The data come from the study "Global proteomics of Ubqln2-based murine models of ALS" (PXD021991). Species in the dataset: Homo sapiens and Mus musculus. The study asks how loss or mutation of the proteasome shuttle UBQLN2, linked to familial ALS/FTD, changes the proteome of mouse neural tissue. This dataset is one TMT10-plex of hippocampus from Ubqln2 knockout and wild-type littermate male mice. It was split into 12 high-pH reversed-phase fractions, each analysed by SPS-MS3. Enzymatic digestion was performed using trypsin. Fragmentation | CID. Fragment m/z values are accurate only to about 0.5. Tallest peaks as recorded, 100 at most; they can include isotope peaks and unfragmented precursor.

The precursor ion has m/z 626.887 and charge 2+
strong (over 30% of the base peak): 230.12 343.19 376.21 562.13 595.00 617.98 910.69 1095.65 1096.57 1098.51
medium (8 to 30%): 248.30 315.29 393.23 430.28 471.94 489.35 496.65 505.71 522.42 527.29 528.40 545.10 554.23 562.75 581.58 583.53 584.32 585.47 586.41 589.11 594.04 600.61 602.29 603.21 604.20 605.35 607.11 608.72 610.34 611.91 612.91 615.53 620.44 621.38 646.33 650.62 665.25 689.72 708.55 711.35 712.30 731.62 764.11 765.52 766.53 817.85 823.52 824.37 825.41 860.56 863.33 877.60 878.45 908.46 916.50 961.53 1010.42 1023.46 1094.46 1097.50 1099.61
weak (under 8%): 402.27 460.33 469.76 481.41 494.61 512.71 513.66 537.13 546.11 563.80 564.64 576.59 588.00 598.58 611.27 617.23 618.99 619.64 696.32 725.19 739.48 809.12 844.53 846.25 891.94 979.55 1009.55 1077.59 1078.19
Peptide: (tmt)-ISGYNIK(tmt) (98%)
Modified residues: a TMT 6/10/11-plex tag on the N-terminus and a TMT 6/10/11-plex tag on K7 | Molecular formula: C52[13C]8H99N11[15N]2O15 | Monoisotopic mass: 1251.7593 Da | Share of listed intensity explained: 23% | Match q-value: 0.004 | Protein match: E3 ubiquitin-protein ligase UBR1 (Ubr1, O70481) | Position in protein: 1246-1252 | Organism: Mus musculus | Precursor neutral mass: 1251.759 Da
What each peak is:
315.29,a1
343.19,b1
376.21,y1
402.27,a2
430.28,b2
489.35,y2
617.98,precursor-H2O++
823.52,y5
824.37,y5 isotope
877.60,b6
878.45,b6 isotope
910.69,y6